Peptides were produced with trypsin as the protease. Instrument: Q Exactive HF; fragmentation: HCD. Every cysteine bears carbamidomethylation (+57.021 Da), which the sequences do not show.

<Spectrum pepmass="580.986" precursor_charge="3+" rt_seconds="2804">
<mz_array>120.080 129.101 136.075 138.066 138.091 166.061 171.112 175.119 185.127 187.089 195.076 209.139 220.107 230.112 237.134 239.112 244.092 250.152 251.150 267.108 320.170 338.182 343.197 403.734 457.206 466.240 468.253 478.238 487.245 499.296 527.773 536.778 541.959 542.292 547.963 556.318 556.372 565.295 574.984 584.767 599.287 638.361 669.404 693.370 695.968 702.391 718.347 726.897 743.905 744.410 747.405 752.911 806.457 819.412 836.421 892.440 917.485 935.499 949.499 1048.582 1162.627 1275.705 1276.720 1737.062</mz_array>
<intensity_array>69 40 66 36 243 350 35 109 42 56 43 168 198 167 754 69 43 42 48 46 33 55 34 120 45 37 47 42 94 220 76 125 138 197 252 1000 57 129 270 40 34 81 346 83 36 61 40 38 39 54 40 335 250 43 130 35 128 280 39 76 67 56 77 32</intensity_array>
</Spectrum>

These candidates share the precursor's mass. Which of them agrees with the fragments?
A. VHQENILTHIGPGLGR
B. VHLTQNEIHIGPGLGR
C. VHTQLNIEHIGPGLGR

(C)

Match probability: 99%
Annotated peaks: 171.112 -> internal IG; 175.119 -> y(1); 209.139 -> a(2); 230.112 -> internal TQ; 237.134 -> b(2); 239.112 -> internal HT; 250.152 -> y(5)++; 251.150 -> internal HI; 267.108 -> internal EH; 320.170 -> b(3)-H2O; 338.182 -> b(3); 343.197 -> internal TQL; 403.734 -> b(7)++; 466.240 -> b(4); 468.253 -> b(8)++; 499.296 -> y(5); 527.773 -> b(9)-H2O++; 536.778 -> b(9)++; 547.963 -> y(15)+++; 556.318 -> y(6); 574.984 -> prec-H2O+++; 638.361 -> y(12)++; 669.404 -> y(7); 693.370 -> b(6); 702.391 -> y(13)++; 743.905 -> y(14)-H2O++; 744.410 -> y(14)-NH3++; 752.911 -> y(14)++; 806.457 -> b(7); 917.485 -> b(8)-H2O; 935.499 -> b(8); 1048.582 -> y(10); 1162.627 -> y(11); 1275.705 -> y(12)